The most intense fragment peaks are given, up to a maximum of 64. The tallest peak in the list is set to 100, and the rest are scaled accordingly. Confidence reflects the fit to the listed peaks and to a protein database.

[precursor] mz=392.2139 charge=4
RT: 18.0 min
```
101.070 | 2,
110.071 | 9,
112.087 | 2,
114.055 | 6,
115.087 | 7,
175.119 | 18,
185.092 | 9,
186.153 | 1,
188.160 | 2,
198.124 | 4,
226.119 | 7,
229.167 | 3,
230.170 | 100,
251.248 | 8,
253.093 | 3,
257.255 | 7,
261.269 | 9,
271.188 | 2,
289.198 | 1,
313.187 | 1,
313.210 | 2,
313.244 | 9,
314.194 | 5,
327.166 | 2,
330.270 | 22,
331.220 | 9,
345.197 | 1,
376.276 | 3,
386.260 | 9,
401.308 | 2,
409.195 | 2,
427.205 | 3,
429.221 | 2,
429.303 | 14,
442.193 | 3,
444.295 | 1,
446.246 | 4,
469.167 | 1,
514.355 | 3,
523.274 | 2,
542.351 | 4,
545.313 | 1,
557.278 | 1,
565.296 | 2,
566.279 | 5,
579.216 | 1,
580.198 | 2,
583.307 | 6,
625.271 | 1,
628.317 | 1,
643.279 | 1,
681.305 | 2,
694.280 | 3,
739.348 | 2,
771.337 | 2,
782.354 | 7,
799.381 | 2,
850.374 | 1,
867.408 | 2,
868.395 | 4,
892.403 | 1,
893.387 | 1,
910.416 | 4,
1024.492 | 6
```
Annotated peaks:
* 175.119 = y1
* 331.220 = y2
* 446.246 = y3
* 583.307 = y4
* 799.381 = y6
* 1024.492 = y8
* 114.055 = b1
* 185.092 = b2
* 542.351 = b3
* 313.210 = y2-H2O
* 314.194 = y2-NH3
* 429.221 = y3-NH3
* 565.296 = y4-H2O
* 566.279 = y4-NH3
* 681.305 = y5-NH3
* 782.354 = y6-NH3
* 910.416 = y7-NH3
* 514.355 = a3
* 327.166 = int PQT
* 409.195 = int HDR
* 442.193 = int PQTD
* 469.167 = int TDHD
* 694.280 = int PQTDHD
* 101.070 = Imm-Q
* 110.071 = Imm-H
* 112.087 = Imm-R-NH3
* 230.170 = intact tag
Sequences that fit:
1) [Acetyl]-AAK[TMT6plex]PQTDHDRR (near certain, 99%)
Molecular formula: C62[13C]4H109N22[15N]O21; Calculated mass: 1564.8273 Da; Precursor error: -0.5 ppm; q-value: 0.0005; Observed mass: 1564.826 Da; Order not fixed by the main ion series: P4-Q5, T6-D7

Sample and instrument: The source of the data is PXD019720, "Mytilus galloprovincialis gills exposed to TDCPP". Taxonomy: Mytilus galloprovincialis. The digestion used trypsin. Data were collected on LTQ Orbitrap Elite.